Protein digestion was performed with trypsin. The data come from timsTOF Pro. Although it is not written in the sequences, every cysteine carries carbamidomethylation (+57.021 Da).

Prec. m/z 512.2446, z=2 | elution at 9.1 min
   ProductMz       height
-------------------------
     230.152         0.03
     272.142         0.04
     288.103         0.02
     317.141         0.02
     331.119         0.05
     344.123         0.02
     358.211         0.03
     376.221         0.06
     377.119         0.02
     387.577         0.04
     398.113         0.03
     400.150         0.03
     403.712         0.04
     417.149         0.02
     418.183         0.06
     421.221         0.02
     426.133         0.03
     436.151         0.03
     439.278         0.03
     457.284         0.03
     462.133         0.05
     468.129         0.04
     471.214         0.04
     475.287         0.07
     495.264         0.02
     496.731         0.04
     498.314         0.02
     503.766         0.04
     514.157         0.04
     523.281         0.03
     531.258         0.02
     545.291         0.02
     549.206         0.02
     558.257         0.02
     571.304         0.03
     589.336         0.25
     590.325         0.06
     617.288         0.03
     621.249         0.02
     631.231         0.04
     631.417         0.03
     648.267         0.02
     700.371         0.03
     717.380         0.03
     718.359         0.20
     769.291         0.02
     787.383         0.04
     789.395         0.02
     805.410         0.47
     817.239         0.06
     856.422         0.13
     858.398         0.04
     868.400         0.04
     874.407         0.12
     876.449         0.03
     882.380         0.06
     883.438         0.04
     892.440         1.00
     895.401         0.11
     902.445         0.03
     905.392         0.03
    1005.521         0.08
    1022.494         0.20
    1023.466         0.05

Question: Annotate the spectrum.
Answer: [(230.152, "y2-18"), (288.103, "b3-18"), (358.211, "y3-18"), (376.221, "y3"), (417.149, "b4-18"), (457.284, "y4-18"), (475.287, "y4"), (549.206, "b5"), (589.336, "y5"), (631.231, "b6-17"), (648.267, "b6"), (700.371, "y6-18"), (718.359, "y6"), (787.383, "y7-18"), (805.410, "y7"), (892.440, "y8")]

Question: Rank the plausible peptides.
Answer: MSSENVQTK [0.99]

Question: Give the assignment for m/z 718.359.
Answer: The peak at m/z 718.359 is assigned to y6, which represents the last 6 residues (ENVQTK), charge 1+.